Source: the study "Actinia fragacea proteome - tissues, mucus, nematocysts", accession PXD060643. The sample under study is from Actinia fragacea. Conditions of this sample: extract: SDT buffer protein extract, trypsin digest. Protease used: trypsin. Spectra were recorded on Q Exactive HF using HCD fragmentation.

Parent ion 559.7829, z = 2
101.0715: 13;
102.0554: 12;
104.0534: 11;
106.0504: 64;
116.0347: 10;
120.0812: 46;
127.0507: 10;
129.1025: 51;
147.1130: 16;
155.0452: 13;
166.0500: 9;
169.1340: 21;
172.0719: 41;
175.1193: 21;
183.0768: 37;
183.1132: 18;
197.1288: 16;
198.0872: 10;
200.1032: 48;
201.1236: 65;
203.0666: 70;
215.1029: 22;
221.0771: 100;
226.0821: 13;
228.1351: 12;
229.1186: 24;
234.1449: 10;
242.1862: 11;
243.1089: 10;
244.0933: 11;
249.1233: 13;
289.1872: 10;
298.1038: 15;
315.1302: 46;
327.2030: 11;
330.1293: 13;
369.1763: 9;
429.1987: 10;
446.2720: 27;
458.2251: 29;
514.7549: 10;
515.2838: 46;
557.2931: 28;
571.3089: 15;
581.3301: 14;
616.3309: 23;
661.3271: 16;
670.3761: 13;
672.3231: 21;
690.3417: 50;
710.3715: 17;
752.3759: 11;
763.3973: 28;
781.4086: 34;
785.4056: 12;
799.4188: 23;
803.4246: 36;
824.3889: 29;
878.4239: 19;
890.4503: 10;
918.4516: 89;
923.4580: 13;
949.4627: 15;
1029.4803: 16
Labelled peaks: {"102.06": "a(1)", "106.05": "y(1)", "201.12": "a(2)", "203.07": "y(2)-H2O", "221.08": "y(2)", "229.12": "b(2)", "330.13": "EEA internal", "429.20": "EEAV internal", "458.23": "KEEA internal", "581.33": "b(5)-H2O", "710.37": "b(6)-H2O", "781.41": "b(7)-H2O", "799.42": "b(7)", "890.45": "y(8)"}
Putative peptide: EVIKEEAVDS [75%]